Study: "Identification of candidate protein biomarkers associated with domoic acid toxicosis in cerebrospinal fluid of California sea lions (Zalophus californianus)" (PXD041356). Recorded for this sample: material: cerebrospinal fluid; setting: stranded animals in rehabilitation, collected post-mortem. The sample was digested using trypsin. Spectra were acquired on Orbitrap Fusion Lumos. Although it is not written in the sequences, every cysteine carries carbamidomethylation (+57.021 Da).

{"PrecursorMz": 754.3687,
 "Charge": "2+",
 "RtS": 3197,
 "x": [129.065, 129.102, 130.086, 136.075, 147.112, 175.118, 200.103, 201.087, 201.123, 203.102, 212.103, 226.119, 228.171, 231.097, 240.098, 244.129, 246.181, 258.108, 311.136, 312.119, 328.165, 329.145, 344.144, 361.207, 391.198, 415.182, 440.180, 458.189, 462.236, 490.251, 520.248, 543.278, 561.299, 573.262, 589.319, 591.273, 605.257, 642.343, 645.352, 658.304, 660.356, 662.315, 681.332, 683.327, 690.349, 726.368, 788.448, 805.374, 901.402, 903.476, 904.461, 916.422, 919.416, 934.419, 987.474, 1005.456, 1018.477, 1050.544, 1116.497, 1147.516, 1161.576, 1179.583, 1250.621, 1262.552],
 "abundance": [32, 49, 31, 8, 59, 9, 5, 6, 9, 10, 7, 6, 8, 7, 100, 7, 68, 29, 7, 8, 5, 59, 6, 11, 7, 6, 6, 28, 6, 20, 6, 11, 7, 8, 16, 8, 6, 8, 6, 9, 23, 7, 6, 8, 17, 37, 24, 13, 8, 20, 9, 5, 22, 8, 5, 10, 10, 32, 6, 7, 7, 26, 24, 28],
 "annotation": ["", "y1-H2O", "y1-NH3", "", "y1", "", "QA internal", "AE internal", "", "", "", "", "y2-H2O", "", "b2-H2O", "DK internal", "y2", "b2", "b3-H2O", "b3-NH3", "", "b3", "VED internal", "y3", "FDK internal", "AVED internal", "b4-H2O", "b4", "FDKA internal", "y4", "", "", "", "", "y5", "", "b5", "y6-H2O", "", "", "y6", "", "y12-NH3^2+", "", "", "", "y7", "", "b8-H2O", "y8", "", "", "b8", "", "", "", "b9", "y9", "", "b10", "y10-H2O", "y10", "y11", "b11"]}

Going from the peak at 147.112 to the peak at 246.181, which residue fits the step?
Gap of 99.069 observed, consistent with residue mass 99.068 for valine (V).

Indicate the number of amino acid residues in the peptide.
Number of residues: 13.

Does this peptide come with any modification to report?
Yes. Reportable: acetylation on the N-terminus.

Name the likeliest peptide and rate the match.
* [Acetyl]-SQAEFDKAVEDVK (confident, 99%)